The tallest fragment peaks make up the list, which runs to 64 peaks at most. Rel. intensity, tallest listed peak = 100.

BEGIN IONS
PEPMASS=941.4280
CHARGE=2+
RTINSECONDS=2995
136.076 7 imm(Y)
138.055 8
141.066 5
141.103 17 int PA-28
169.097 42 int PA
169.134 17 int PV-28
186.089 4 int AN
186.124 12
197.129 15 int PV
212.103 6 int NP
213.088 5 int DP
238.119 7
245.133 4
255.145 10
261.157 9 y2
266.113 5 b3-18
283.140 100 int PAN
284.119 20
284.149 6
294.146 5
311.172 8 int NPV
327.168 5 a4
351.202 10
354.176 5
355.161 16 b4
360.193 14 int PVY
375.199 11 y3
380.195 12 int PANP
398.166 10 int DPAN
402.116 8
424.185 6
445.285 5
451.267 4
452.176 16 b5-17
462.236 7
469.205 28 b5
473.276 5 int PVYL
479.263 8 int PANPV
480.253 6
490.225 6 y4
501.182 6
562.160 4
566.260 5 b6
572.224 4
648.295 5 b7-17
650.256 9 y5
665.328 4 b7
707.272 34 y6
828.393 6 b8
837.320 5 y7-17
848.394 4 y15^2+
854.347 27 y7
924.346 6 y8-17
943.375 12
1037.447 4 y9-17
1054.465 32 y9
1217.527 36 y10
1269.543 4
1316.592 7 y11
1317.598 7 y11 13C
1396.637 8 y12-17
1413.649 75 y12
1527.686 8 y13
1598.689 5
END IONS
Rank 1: ADPANPVYLSFGC[Carbamidomethyl]DNNK 99%
Mods: carbamidomethylation on C13
Calculated mass: 1880.8363 Da
Mass error: +2.7 ppm
Explained intensity: 80%
Bond coverage: 12 of 16
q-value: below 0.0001

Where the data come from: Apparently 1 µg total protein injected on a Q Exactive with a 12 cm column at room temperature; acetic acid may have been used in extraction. Digested with trypsin. Precursor fragmentation: HCD.